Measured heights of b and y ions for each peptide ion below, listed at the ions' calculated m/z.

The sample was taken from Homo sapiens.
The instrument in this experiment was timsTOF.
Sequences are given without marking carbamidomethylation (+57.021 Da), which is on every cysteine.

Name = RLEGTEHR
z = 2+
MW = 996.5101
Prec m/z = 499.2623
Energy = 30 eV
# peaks
312.178=20% [y2] 399.235=29% [b3] 557.304=29% [b5] 599.290=47% [y5] 686.347=66% [b6] 728.332=46% [y6]
823.406=100% [b7] 841.416=30% [y7]
END

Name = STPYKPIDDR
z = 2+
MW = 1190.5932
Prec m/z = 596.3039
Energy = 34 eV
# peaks
189.087=12% [b2] 286.140=27% [b3] 290.146=49% [y2] 405.173=26% [y3] 577.298=19% [b5] 615.310=100% [y5]
743.405=29% [y6] 902.462=5% [b8] 906.468=20% [y7] 1003.521=18% [y8]
END

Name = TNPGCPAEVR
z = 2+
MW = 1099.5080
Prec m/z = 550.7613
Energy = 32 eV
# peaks
274.187=61% [y2] 403.230=26% [y3] 474.267=80% [y4] 571.320=61% [y5] 731.350=91% [y6] 788.372=75% [y7]
885.425=100% [y8]
END

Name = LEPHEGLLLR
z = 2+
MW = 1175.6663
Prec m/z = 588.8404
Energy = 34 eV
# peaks
243.134=30% [b2] 401.287=34% [y3] 477.246=24% [b4] 514.371=52% [y4] 571.393=92% [y5] 700.435=100% [y6]
837.494=51% [y7] 889.478=32% [b8] 934.547=67% [y8] 1002.562=24% [b9] 1063.589=16% [y9]
END

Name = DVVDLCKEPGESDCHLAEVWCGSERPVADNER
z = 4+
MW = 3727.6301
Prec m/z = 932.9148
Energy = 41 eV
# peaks
418.204=39% [y3] 429.198=46% [b4] 542.282=55% [b5] 604.269=88% [y5] 703.337=43% [y6] 837.886=65% [y14 2+]
871.361=56% [b15 2+] 927.904=100% [b16 2+] 937.926=51% [y16 2+] 959.450=33% [b8] 963.422=23% [b17 2+] 994.468=84% [y17 2+]
1113.525=20% [b10] 1170.517=66% [b20 2+] 1200.526=51% [y20 2+]
END

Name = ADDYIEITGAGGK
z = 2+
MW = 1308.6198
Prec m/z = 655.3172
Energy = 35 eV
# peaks
261.156=21% [y3] 302.098=67% [b3] 389.214=78% [y5] 465.162=100% [b4] 490.262=76% [y6] 578.246=58% [b5]
603.346=73% [y7] 707.288=77% [b6] 732.389=72% [y8] 845.473=73% [y9] 1008.536=64% [y10] 1238.590=55% [y12]
END

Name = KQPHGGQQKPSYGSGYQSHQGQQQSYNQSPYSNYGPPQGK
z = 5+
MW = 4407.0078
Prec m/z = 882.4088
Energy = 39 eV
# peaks
257.161=47% [b2] 429.246=38% [y4] 491.272=51% [b4] 495.267=36% [b9 2+] 526.298=63% [y5] 543.794=49% [b10 2+]
583.320=68% [y6] 604.291=100% [y11 2+] 647.807=42% [y12 2+] 697.352=68% [b13 2+] 740.868=34% [b14 2+] 746.383=56% [y7]
769.379=43% [b15 2+] 850.911=20% [b16 2+] 860.426=40% [y8] 861.433=14% [b8] 947.458=46% [y9] 989.528=14% [b9]
1091.015=37% [b20 2+] 1110.521=28% [y10] 1183.555=36% [b22 2+] 1207.574=42% [y11] 1294.606=28% [y12] 1355.129=64% [b25 2+]
END

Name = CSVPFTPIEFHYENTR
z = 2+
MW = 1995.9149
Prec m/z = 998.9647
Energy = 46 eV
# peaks
248.070=22% [b2] 347.138=65% [b3] 390.210=56% [y3] 444.191=73% [b4] 519.252=17% [y4] 591.260=24% [b5]
682.315=84% [y5] 692.307=56% [b6] 819.374=100% [y6] 902.444=72% [b8] 966.443=46% [y7] 1031.487=39% [b9]
1305.622=36% [y10] 1406.670=22% [y11] 1650.791=18% [y13]
END

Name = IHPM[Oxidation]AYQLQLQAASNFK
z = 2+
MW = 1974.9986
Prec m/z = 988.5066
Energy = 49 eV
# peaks
348.203=34% [b3] 495.256=91% [y4] 566.293=99% [y5] 637.330=93% [y6] 729.339=83% [b6] 765.389=87% [y7]
857.397=100% [b7] 878.473=87% [y8]
END

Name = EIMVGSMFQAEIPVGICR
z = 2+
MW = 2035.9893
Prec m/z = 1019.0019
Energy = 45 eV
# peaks
335.150=26% [y2] 374.174=42% [b3] 448.234=33% [y3] 473.243=49% [b4] 505.255=19% [y4] 530.264=43% [b5]
617.296=26% [b6] 701.376=100% [y6] 814.460=50% [y7] 895.405=43% [b8] 943.503=38% [y8] 1014.540=31% [y9]
1023.464=37% [b9] 1094.501=19% [b10] 1142.599=5% [y10] 1223.543=5% [b11] 1289.667=16% [y11] 1433.680=27% [b13]
END